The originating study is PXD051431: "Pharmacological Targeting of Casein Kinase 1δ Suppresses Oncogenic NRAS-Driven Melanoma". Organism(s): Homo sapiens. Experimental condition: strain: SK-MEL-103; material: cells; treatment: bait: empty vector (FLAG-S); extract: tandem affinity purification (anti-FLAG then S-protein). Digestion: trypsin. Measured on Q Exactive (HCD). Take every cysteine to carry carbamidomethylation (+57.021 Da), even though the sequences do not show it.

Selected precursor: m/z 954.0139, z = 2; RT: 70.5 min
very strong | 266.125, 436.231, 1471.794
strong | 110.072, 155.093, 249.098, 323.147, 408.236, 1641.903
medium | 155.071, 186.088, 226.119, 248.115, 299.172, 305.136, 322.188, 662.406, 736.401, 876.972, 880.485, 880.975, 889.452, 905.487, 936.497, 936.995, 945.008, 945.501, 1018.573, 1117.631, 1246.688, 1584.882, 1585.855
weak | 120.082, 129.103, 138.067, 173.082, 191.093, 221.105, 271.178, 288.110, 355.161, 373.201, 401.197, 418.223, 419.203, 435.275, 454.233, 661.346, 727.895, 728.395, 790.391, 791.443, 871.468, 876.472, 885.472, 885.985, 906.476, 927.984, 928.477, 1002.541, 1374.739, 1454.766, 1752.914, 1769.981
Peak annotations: y2 +RF = 322.188 | y3 +L = 435.275 | y5 +NL = 662.406 | y6 +E = 791.443 | y7 +N = 905.487 | y8 +L = 1018.573 | y9 +V = 1117.631 | y10 +E = 1246.688 | y11 +Q = 1374.739 | y12 +P = 1471.794 | y12++ = 736.401 | y13 +L = 1584.882 | y14 +G = 1641.903 | y15 +Q = 1769.981 | y15++ = 885.472 | b2 +HQ = 266.125 | b3 +G = 323.147 | b4 +L = 436.231 | b6 +PQ = 661.346 | b7 +E = 790.391 | b8 +V = 889.452 | b9 +L = 1002.541 | b14 = 1585.855 | b15++ +R = 871.468 | y12-NH3++ = 727.895 | y15-NH3 = 1752.914 | y15-H2O++ = 876.472 | y15-NH3++ = 876.972 | b2-H2O = 248.115 | b2-NH3 = 249.098 | b3-H2O = 305.136 | b4-H2O = 418.223 | b4-NH3 = 419.203 | a4 = 408.236 | prec-H2O++ = 945.008 | prec-NH3++ = 945.501 | internal QG = 186.088 | internal PQ = 226.119 | internal QGL = 299.172 | internal PQE = 355.161 | internal PQEV = 454.233 | imm(H) = 110.072 | imm(F) = 120.082 | y12-NH3++ M+1 = 728.395
Possible identities:
1. HQGLPQEVLNENLLRF	99%
Mods: none
Calculated mass: 1906.0061 Da
Bond coverage: 14 of 15
From protein: Alpha-S1-casein (CSN1S1, P02662)
Location: 23-38
Taxon: Bos taurus
Measured neutral mass: 1906.013 Da